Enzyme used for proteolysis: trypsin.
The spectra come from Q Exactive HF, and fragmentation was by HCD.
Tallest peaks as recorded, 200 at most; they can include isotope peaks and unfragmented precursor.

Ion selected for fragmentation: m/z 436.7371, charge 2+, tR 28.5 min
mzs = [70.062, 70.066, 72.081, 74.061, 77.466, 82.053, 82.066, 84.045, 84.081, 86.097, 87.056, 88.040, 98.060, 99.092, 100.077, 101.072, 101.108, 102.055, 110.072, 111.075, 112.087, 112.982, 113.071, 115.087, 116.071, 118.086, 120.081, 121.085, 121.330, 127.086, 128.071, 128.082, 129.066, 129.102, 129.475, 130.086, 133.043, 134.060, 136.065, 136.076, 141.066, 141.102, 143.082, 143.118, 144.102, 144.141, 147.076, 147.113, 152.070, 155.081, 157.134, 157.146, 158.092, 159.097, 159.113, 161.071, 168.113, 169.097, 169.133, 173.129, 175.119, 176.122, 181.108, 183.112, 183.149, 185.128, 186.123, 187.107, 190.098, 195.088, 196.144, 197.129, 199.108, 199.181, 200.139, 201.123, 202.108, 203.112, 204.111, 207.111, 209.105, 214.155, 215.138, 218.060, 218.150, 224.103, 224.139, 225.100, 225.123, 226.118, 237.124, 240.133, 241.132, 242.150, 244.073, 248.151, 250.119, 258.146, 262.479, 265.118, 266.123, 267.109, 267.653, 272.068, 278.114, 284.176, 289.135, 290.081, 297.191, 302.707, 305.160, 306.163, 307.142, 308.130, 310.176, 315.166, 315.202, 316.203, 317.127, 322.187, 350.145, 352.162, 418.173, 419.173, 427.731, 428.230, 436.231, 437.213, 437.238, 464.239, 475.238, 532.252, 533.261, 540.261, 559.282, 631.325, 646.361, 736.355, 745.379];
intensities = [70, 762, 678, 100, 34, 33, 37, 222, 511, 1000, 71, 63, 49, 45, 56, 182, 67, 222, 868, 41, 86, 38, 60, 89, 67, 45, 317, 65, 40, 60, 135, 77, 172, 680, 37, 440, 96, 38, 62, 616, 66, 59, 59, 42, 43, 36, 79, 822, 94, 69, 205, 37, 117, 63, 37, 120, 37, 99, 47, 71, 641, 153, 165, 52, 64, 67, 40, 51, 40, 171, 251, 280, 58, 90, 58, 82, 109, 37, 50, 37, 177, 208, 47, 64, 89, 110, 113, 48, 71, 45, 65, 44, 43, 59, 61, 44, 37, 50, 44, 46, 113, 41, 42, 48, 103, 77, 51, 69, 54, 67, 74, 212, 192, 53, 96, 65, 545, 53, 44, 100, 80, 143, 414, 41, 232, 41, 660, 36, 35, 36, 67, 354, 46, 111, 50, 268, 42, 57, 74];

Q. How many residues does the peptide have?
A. Residues: 8.

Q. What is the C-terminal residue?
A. Lysine (K).

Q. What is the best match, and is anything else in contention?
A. QLVGC[Carbamidomethyl]PAK
Conf.: 0.99

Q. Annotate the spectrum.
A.
| m/z | ion |
|---|---|
| 147.113 | y_1 +K |
| 218.150 | y_2 +A |
| 315.202 | y_3 +P |
| 475.238 | y_4 +C[Carbamidomethyl] |
| 532.252 | y_5 +G |
| 631.325 | y_6 +V |
| 242.150 | b_2 +QL |
| 129.102 | y_1-H2O |
| 130.086 | y_1-NH3 |
| 200.139 | y_2-H2O |
| 201.123 | y_2-NH3 |
| 297.191 | y_3-H2O |
| 224.139 | b_2-H2O |
| 225.123 | b_2-NH3 |
| 540.261 | b_5-H2O |
| 101.072 | a_1 |
| 214.155 | a_2 |
| 427.731 | precursor-H2O²⁺ |
| 317.127 | int(VGC[Carbamidomethyl]) |
| 70.066 | imm(P) |
| 72.081 | imm(V) |
| 84.045 | imm(Q-NH3) |
| 84.081 | imm(K-NH3) |
| 86.097 | imm(L/I) |
| 101.108 | imm(K) |
| 133.043 | imm(C(cam)) |
| 316.203 | y_3 13C |
| 428.230 | precursor-H2O²⁺ 13C |
| 533.261 | y_5 13C |

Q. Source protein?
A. ER membrane protein complex subunit 1 (emc-1, H2L0C0, Caenorhabditis elegans), residues 31 to 38.